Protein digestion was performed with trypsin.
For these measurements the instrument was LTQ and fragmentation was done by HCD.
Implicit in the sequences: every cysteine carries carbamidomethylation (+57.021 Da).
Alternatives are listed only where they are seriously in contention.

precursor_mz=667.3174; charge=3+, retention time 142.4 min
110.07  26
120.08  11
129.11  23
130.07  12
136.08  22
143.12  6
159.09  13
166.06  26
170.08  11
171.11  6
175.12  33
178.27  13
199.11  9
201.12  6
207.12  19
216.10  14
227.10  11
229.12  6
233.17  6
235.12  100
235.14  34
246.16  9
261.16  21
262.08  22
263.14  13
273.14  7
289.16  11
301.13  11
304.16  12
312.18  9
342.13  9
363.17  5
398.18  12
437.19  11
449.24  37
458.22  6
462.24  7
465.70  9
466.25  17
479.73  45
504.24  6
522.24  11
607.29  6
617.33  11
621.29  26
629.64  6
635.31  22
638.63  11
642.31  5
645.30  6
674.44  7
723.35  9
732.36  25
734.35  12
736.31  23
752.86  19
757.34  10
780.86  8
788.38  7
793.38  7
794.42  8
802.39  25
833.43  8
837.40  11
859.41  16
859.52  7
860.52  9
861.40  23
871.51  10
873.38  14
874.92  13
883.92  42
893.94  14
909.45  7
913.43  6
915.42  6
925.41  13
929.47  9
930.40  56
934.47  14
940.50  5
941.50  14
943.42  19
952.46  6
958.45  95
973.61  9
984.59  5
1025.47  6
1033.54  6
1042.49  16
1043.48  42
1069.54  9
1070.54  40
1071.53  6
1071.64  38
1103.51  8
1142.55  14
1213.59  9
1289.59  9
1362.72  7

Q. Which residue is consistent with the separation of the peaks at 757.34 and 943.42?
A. A difference of 186.08 is observed; it matches tryptophan (W), residue mass 186.08.

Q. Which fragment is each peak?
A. 175.12 y1 +R; 246.16 y2 +A; 504.24 y4 +EE; 617.33 y5 +L; 732.36 y6 +D; 861.40 y7 +E; 958.45 y8 +P; 479.73 y8^2; 757.34 b6; 943.42 b7 +W; 1042.49 b8 +V; 925.41 b7-H2O; 1025.47 b8-NH3; 915.42 a7; 342.13 PED internal; 110.07 immonium H; 120.08 immonium F; 159.09 immonium W

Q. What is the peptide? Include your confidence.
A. AWQHFSWVPEDLEEAR
P(correct): 0.99
Alternative assignments: none in contention

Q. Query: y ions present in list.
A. y1, y2, y4, y5, y6, y7 and y8.

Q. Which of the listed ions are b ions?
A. b6, b7 and b8.

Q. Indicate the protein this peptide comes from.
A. Probable hemolysin protein (RHE_CH00749, Q2KC73), residues 162 to 177.